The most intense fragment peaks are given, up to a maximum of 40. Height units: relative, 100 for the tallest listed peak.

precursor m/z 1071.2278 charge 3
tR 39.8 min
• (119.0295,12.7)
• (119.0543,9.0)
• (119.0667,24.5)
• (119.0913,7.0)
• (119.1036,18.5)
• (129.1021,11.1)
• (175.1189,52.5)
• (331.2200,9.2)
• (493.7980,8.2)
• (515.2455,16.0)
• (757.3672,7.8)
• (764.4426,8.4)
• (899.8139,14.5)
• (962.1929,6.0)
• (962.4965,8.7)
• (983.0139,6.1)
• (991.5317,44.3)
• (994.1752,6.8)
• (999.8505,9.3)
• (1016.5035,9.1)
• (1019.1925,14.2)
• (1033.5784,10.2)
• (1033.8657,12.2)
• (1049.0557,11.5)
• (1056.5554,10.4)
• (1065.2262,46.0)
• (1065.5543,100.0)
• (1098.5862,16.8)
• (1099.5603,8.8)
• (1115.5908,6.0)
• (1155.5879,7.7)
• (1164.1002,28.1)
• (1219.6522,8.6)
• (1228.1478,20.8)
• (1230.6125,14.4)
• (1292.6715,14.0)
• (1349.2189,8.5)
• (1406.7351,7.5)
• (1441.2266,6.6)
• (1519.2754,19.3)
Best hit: LTNADLEKMVDTSHEWIIERTGIVERR
Probability: 0.90
Could also be: none in contention
PTMs: none
Chemical formula: C138H227N41O45S
Theoretical neutral mass: 3210.6455 Da
Precursor error: +5.0 ppm
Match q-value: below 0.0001
Protein match: Beta-ketoacyl-[acyl-carrier-protein] synthase III (fabH, B2UPJ0)
Position in protein: 28-54
Order taken from the database: L1-T2, N3-A4, T12-E15, W16-E19, R20-E25
Peak identities: 175.1189 [y1+] | 331.2200 [y2+] | 493.7980 [y8++] | 764.4426 [y12++] | 991.5317 [y16++] | 1049.0557 [y17++] | 1098.5862 [y18++] | 1164.1002 [y19++] | 1228.1478 [y20++] | 1292.6715 [y21++] | 1349.2189 [y22++] | 1406.7351 [y23++] | 999.8505 [y25+++] | 515.2455 [b5+] | 757.3672 [b7+] | 1016.5035 [b9+] | 1115.5908 [b10+] | 1230.6125 [b11+] | 1441.2266 [b25++] | 1519.2754 [b26++] | 983.0139 [y16-NH3++] | 1155.5879 [y19-NH3++] | 1219.6522 [y20-NH3++] | 1065.2262 [p-H2O+++] | 1065.5543 [p-NH3+++]

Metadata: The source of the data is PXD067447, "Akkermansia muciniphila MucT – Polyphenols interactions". The origin of the sample is Akkermansia muciniphila ATCC BAA-835. Conditions of this sample: strain: MucT (ATCC BAA-835); material: cells; medium: basal medium; treatment: vehicle control; time: 12 h. Enzyme: trypsin. Acquired on Orbitrap Exploris 480 with HCD.